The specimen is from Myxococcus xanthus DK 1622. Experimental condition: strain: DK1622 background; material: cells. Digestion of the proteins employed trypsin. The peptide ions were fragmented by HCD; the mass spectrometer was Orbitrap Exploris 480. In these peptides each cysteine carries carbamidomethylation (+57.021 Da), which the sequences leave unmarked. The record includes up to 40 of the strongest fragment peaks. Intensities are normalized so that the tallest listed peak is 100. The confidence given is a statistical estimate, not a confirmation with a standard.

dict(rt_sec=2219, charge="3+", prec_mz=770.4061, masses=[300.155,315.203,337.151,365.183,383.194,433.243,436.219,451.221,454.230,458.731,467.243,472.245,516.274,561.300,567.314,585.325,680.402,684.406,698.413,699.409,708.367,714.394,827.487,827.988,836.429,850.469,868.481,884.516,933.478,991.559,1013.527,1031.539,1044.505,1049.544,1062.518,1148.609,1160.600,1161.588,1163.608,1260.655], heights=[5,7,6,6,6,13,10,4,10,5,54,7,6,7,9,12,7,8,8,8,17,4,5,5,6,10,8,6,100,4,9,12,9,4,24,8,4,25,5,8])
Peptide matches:
1) EGITAILSTYVVEPQFQGQTK | 0.98
Modifications: none
Chemical formula: C104H165N25O34
Calculated monoisotopic mass: 2308.1951 Da
Explained intensity: 78%
Bond coverage: 12 of 20
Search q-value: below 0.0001
From protein: DNA topoisomerase (ATP-hydrolyzing) (MXAN_2483, Q1D9H0)
Location: 324-344
Species: Myxococcus xanthus
Order not fixed by the main ion series: E1-I3, T4-A5, S8-Y10, G18-K21
Fragment annotation: 433.243 = y4, 561.300 = y5, 708.367 = y6, 836.429 = y7, 933.478 = y8, 467.243 = y8^2, 1062.518 = y9, 1161.588 = y10, 1260.655 = y11, 300.155 = b3, 472.245 = b5, 585.325 = b6, 698.413 = b7, 1049.544 = b10, 1148.609 = b11, 458.731 = y8-17^2, 1044.505 = y9-18, 383.194 = b4-18, 454.230 = b5-18, 567.314 = b6-18, 680.402 = b7-18, 868.481 = b9-18, 1031.539 = b10-18, 451.221 = STYV internal